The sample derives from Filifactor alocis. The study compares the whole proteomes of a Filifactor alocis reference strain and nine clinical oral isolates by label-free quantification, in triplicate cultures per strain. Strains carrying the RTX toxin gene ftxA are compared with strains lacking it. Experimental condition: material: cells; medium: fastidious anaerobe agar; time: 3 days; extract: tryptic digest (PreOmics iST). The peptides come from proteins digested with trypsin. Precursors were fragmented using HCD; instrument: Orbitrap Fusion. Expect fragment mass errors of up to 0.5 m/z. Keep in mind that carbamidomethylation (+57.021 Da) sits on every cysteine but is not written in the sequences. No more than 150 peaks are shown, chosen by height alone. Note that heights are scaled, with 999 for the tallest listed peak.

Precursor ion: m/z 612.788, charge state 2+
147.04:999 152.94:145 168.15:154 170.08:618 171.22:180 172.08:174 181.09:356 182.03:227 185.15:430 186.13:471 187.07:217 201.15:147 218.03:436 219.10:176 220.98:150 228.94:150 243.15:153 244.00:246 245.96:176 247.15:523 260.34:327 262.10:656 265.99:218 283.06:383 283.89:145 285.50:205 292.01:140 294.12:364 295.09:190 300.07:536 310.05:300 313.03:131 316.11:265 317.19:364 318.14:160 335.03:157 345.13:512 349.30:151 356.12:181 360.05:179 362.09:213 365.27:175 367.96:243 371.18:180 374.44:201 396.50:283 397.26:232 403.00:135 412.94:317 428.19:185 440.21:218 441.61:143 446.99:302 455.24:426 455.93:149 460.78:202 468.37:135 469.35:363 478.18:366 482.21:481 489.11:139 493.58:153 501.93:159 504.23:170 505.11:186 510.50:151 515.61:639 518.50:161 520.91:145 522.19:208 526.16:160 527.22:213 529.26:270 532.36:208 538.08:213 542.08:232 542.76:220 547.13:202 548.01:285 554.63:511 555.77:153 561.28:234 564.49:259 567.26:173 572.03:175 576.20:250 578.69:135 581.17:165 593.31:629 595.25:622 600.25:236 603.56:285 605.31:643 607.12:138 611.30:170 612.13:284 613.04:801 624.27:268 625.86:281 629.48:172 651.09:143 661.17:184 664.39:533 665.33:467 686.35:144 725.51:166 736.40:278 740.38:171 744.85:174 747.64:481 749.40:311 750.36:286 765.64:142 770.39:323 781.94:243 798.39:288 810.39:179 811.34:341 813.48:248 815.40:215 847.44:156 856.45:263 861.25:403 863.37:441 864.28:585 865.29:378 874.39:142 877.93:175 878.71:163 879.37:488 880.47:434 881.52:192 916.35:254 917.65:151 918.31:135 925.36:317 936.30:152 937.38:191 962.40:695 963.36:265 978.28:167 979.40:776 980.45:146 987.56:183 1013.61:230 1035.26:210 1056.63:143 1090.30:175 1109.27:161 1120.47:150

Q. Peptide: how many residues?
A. Its length is 11 residues.

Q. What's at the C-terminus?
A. K = lysine.

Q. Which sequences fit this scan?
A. NGQNFADLAM(ox)K (prob. 0.99)

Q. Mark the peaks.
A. 147.04 -> y1, 294.12 -> y2, 300.07 -> b3, 365.27 -> y3, 478.18 -> y4, 561.28 -> b5, 593.31 -> y5, 664.39 -> y6, 811.34 -> y7, 925.36 -> y8

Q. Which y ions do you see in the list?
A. y1, y2, y3, y4, y5, y6, y7 and y8.

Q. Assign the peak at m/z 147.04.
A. m/z: 147.04 | Ion: y1 | Description: the last residue (K), charge 1+